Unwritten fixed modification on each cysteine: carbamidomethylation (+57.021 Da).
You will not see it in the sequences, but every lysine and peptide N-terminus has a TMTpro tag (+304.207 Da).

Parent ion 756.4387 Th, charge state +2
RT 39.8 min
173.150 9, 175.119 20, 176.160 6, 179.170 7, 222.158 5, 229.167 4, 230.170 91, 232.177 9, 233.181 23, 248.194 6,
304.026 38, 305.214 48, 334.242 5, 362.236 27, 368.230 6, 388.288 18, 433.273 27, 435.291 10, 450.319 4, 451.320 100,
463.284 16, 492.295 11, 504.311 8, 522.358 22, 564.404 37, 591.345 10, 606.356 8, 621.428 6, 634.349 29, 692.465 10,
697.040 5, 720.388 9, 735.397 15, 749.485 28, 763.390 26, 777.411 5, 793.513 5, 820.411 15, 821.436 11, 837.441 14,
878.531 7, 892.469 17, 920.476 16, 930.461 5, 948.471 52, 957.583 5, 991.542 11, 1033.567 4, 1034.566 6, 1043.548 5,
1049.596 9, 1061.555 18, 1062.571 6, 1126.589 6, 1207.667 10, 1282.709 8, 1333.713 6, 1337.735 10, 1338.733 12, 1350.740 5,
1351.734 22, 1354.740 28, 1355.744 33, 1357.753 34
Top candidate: GTGNEGQLK [99%]
PTMs: only the fixed ones | Formula: C52[13C]14H112N14[15N]4O21 | Precursor mass error: +1.8 ppm | Protein match: Beta-glucuronidase (Gusb, P06760) | Taxon: Rattus norvegicus | Stretches of unproven order: G3-N4
Assignments: y1 at 451.32 | y2 at 564.40 | y3 at 692.47 | y4 at 749.49 | y5 at 878.53 | y7 at 1049.60 | b1 at 362.24 | b2 at 463.28 | b4 at 634.35 | b5 at 763.39 | b6 at 820.41 | b7 at 948.47 | b8 at 1061.56 | b7-18 at 930.46 | b8-18 at 1043.55 | a1 at 334.24 | a2 at 435.29 | a4 at 606.36 | a5 at 735.40 | a7 at 920.48 | a8 at 1033.57 | intact tag at 305.21 | a8 M+1 at 1034.57

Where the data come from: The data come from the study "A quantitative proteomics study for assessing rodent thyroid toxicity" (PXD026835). Origin (species): Rattus norvegicus. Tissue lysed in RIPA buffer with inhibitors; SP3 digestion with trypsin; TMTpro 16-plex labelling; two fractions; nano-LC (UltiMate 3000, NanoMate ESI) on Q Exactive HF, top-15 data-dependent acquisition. The sample: strain: Wistar (RjHan:WI), male; material: liver; fraction: 1. Proteins were subjected to digestion with trypsin. Peptides were fragmented with HCD and the spectra were recorded on Q Exactive HF.